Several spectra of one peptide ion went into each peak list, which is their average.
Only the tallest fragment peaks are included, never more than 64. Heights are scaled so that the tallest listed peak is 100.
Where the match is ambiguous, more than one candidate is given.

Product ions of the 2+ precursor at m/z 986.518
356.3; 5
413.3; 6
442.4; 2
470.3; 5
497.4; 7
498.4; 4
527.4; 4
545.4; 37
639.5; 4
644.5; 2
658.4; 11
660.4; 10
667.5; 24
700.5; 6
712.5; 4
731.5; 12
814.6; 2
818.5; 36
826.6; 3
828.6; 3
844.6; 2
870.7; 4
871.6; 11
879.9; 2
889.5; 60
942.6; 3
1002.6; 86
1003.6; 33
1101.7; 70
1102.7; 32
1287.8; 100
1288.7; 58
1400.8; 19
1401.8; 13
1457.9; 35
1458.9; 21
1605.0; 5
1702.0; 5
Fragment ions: [(545.4, "y4"), (660.4, "y5 +D"), (731.5, "y6 +A"), (818.5, "y7 +S"), (889.5, "y8 +A"), (1002.6, "y9 +L"), (1101.7, "y10 +V"), (1287.8, "y11 +W"), (1400.8, "y12 +L"), (1457.9, "y13 +G"), (1605.0, "y14 +F"), (1702.0, "y15 +P"), (871.6, "b9"), (527.4, "y4-H2O"), (497.4, "b6-H2O"), (667.5, "b8-H2O"), (942.6, "a10"), (1003.6, "y9 M+1"), (1102.7, "y10 M+1"), (1288.7, "y11 M+1"), (1401.8, "y12 M+1"), (1458.9, "y13 M+1")]
Rank 1: GGVGPFGLWVLASADLQER
Assignment confidence: 99%
Next best: none
Modified residues: none
Elemental formula: C90H138N24O26
Calculated mass: 1971.0214 Da
Share of listed intensity explained: 91%
Source protein: Beta-fructofuranosidase, cell wall isozyme (P49174)
Residues: 456-474
Residues the ladder does not order: G1-G4, L16-R19

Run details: Sampled organism(s): Zea mays. Ions fragmented via HCD. The fragment scans are low resolution (about ±0.5 m/z).